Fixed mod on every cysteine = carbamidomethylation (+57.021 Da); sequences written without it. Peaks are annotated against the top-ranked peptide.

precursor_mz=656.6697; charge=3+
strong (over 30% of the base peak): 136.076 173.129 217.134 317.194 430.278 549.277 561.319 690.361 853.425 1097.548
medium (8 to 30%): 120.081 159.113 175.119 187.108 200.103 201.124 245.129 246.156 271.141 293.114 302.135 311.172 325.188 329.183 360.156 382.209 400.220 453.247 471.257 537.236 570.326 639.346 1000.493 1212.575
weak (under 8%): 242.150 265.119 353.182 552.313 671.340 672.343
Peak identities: y1 at 175.119 | y2 at 246.156 | y3 at 317.194 | y4 at 430.278 | y5 at 561.319 | y6 at 690.361 | y7 at 853.425 | y8 at 1000.493 | y9 at 1097.548 | y9(2+) at 549.277 | y10 at 1212.575 | b2 at 201.124 | b3 at 329.183 | b4 at 400.220 | b5 at 471.257 | b6 at 570.326 | b3-18 at 311.172 | b4-18 at 382.209 | b5-18 at 453.247 | b6-18 at 552.313 | b7-18 at 639.346 | a2 at 173.129 | internal VS-28 at 159.113 | internal VS at 187.108 | internal QA at 200.103 | internal PF-28 at 217.134 | internal IQ at 242.150 | internal PF at 245.129 | internal YE-28 at 265.119 | internal QAA at 271.141 | internal YE at 293.114 | internal SVD at 302.135 | internal DPF at 360.156 | internal PFYE at 537.236 | imm(F) at 120.081 | imm(Y) at 136.076
Candidate: SIQAAVSVDPFYEMLAAR [almost certain]
Chemical formula: C88H138N22O27S
Precursor mass error: +2.5 ppm
Neutral mass: 1966.987 Da

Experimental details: Sample: Homo sapiens. Enzyme: trypsin. Fragmentation was carried out by HCD.